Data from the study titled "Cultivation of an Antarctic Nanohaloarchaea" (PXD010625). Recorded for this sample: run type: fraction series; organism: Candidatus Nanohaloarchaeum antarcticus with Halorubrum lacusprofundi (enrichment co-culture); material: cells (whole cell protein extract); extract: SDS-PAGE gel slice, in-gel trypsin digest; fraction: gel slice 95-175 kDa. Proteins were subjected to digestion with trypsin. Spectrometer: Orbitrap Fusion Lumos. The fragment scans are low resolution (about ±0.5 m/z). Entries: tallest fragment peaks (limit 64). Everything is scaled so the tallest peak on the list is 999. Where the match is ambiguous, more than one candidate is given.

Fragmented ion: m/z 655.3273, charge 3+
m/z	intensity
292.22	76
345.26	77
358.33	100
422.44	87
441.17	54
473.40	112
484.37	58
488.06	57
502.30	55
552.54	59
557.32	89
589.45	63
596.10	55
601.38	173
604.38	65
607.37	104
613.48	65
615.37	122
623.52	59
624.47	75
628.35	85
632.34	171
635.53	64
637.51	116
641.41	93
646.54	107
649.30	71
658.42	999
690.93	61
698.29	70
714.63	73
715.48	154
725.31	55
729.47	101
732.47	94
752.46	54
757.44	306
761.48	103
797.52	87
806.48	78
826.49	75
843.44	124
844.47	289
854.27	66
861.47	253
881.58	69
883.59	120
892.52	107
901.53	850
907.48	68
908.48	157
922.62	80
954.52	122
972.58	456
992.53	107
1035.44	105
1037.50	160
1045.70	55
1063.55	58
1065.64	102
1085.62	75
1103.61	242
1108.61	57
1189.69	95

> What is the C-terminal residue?
It is arginine (R).

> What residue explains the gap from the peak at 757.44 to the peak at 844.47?
Between the peaks lies a gap of 87.03, matching serine (S), for which the residue mass is 87.03.

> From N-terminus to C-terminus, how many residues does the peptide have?
A total of 19 residues.

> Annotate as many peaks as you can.
292.22,b3
345.26,y3
473.40,y4
502.30,b5-NH3
601.38,y5
607.37,y12-H2O++
615.37,b6-NH3
632.34,b6
641.41,y6-NH3
658.42,y6
757.44,y7
826.49,y8-H2O
843.44,b8-H2O
844.47,y8
861.47,b8
901.53,y9
972.58,y10
992.53,b9
1063.55,b10
1085.62,y11-H2O
1103.61,y11

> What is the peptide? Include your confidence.
GSM[Oxidation]LNLTQMAGSVGQQAVR [99%]

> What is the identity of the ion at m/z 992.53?
m/z 992.53 = b9; the first 9 residues (GSMLNLTQM), charge 1+.

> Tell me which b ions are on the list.
b3, b6, b8, b9 and b10.